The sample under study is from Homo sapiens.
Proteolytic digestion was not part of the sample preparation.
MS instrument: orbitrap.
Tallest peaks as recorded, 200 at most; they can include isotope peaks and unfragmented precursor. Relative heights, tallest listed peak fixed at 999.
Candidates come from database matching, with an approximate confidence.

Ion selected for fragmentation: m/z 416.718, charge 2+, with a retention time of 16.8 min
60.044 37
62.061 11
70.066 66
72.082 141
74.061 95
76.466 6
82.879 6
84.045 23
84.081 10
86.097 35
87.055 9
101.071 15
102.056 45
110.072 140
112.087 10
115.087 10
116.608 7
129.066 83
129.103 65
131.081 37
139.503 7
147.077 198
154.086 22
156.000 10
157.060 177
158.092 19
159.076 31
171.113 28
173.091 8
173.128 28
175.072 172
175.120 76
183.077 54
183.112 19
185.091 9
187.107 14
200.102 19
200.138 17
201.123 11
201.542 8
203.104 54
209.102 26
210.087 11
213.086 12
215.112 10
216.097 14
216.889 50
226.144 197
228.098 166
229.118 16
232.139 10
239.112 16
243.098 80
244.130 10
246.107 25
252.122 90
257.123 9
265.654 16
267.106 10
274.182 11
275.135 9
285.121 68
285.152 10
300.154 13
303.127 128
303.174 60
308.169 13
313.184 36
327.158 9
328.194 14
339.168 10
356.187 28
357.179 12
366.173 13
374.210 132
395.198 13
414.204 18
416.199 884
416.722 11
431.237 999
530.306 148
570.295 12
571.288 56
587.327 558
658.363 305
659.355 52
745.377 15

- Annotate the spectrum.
  - 175.120: y1
- 232.139: y2
- 303.174: y3
- 374.210: y4
- 431.237: y5
- 530.306: y6
- 265.654: y6²⁺
- 587.327: y7
- 658.363: y8
- 175.072: b2
- 246.107: b3
- 303.127: b4
- 158.092: y1-NH3
- 215.112: y2-NH3
- 414.204: y5-NH3
- 570.295: y7-NH3
- 157.060: b2-H2O
- 228.098: b3-H2O
- 285.121: b4-H2O
- 60.044: a1
- 147.077: a2
- 275.135: a4
- 101.071: internal AG-CO
- 129.066: internal AG
- 131.081: internal SA-CO
- 159.076: internal SA
- 200.102: internal GAA
- 216.097: internal SAG
- 257.123: internal GAAG
- 72.082: immonium V
- 112.087: immonium R-NH3

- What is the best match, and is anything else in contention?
  SSAGVGAAGR, firm, 99%

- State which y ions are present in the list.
  y1, y2, y3, y4, y5, y6, y7 and y8.

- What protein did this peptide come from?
  Sorting nexin-18 (SNX18, Q96RF0), residues 183 to 192.